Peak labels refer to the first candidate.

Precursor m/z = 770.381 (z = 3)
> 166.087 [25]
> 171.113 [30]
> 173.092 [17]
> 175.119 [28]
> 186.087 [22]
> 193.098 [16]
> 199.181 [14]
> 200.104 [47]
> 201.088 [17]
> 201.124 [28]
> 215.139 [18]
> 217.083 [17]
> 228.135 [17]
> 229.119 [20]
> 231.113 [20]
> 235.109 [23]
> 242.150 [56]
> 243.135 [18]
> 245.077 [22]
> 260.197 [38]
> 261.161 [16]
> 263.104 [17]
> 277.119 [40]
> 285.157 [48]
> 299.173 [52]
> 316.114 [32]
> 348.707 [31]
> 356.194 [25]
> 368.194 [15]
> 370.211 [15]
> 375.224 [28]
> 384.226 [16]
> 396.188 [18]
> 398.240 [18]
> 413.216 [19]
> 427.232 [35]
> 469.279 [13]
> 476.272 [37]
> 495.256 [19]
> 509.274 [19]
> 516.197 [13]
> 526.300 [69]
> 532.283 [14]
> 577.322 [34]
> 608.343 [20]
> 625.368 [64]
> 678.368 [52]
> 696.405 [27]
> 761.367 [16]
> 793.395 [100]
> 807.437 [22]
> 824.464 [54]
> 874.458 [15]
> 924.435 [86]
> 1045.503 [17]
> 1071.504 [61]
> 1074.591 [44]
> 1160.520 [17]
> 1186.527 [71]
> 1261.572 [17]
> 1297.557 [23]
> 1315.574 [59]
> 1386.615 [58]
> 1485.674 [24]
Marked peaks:
793.395 y7
924.435 y8
1186.527 y10
625.368 b6
1071.504 y9
1315.574 y11
1386.615 y12
242.150 b2
824.464 b8
678.368 y6
299.173 int AQV
200.104 int AQ
260.197 y2
476.272 y4
577.322 y5
316.114 int AED
171.113 int VA
375.224 y3
201.124 int N(deam)L-CO
696.405 b7
356.194 b3
1485.674 y13
235.109 int DF-CO
1297.557 y11-H2O
807.437 b8-NH3
245.077 int ED
608.343 b6-NH3
229.119 int N(deam)L
495.256 b5-NH3
413.216 b4
396.188 b4-NH3
201.088 int AE
263.104 int DF
173.092 int AE-CO
228.135 int QV
217.083 int DT
384.226 int NGVI
370.211 int AQVA
Likeliest peptide: LQNGVIAQVAEDFMDTTTN(deam)LK
How sure: 0.98
Other contenders: none
PTMs: deamidation on N19; Formula: C99H161N25O36S; Cleavages seen: 17 of 20; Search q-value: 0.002; Order taken from the database: L1-Q2, V5-I6, L20-K21

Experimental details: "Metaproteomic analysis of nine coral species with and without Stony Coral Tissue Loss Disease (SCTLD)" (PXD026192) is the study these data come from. Digestion enzyme: trypsin. Measurements were performed with Orbitrap Fusion Lumos as the instrument.